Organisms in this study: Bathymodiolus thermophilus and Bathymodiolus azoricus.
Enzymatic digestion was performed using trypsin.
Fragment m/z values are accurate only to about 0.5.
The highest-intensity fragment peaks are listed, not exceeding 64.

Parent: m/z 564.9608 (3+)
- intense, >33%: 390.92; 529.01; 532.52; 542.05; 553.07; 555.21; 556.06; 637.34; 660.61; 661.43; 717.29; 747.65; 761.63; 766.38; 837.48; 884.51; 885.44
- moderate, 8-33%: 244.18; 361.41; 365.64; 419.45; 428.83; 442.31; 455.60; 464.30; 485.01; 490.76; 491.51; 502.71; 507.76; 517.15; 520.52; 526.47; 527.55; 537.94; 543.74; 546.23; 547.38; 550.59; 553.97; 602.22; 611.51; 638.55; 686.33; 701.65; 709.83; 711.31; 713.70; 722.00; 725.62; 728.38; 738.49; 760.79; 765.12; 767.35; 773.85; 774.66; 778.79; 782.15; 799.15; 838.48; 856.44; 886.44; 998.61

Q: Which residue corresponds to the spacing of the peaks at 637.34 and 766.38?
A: The step is 129.04; glutamate (E) has residue mass 129.04 and matches it.

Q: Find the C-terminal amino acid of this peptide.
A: K, that is, lysine.

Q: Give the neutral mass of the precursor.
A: First m/z − 1.00728, then × 3: 1691.861 Da.

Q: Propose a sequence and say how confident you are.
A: AKPATAANMAEFETIK
How sure: very strong, 99%

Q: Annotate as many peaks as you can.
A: 361.41 -> y3, 419.45 -> y7++, 428.83 -> b9++, 464.30 -> b10++, 485.01 -> y8++, 529.01 -> b11++, 542.05 -> y9++, 602.22 -> b12++, 611.51 -> b7, 637.34 -> y5, 717.29 -> b14++, 747.65 -> y14++, 766.38 -> y6, 767.35 -> y6 13C, 773.85 -> b15++, 837.48 -> y7, 838.48 -> y7 13C, 856.44 -> b9

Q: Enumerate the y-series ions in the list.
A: y3, y5, y6, y7, y8, y9 and y14.

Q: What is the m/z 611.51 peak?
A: m/z 611.51 = b7; the first 7 residues (AKPATAA), charge 1+.

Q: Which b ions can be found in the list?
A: b7, b9, b10, b11, b12, b14 and b15.

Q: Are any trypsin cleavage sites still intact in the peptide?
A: The peptide contains none.